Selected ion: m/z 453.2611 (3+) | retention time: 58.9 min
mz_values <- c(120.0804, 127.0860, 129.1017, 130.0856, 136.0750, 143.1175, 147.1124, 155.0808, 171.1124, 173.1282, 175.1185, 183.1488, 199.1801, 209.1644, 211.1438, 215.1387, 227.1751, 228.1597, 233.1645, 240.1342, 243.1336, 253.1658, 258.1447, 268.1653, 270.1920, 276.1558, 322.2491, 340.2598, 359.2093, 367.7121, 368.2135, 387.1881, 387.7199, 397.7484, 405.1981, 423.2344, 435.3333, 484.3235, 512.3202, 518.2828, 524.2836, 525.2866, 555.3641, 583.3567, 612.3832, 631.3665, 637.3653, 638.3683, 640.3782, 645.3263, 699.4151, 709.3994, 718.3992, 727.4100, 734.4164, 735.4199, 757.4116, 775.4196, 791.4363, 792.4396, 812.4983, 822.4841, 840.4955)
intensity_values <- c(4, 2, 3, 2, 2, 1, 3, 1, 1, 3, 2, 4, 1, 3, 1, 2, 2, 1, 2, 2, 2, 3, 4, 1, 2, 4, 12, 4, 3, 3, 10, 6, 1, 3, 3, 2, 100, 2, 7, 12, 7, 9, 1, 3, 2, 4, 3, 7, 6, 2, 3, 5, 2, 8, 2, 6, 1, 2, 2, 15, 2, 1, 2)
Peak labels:
147.1124,y(1)
276.1558,y(2)
405.1981,y(3)
518.2828,y(4)
631.3665,y(5)
718.3992,y(6)
775.4196,y(7)
270.1920,b(2)
512.3202,b(4)
583.3567,b(5)
640.3782,b(6)
727.4100,b(7)
840.4955,b(8)
129.1017,y(1)-H2O
130.0856,y(1)-NH3
258.1447,y(2)-H2O
387.1881,y(3)-H2O
757.4116,y(7)-H2O
253.1658,b(2)-NH3
127.0860,b(2)-NH3^2
709.3994,b(7)-H2O
822.4841,b(8)-H2O
484.3235,a(4)
555.3641,a(5)
612.3832,a(6)
699.4151,a(7)
812.4983,a(8)
Leading candidate: IRLEAGSLLEEK (firm, 99%)
PTMs: none
Calculated monoisotopic mass: 1356.7613 Da
Matched intensity: 30%
Bonds covered: 9 of 11
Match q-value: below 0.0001
Source protein: Uncharacterized protein (KIW84_064008, A0A9D4WBJ9)
Protein positions: 138-149
Another precursor seems to contribute: LGPLTFTR, 2+, precursor 452.77. Ions: b(2) 171.1124, y(1) 175.1185, b(3) 268.1653, y(3) 423.2344, y(4) 524.2836, y(5) 637.3653, y(6) 734.4164, y(7) 791.4363

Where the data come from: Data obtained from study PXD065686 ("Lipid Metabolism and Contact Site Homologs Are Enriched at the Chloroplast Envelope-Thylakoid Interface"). Sample organism: Lathyrus oleraceus. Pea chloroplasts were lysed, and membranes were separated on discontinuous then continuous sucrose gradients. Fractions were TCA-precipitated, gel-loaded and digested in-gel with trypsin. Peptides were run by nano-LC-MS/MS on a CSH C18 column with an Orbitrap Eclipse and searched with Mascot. Sample conditions: material: chloroplast membrane fraction; extract: sucrose gradient membrane fraction, in-gel tryptic digest. The digest was prepared with trypsin. Instrument | Orbitrap Eclipse.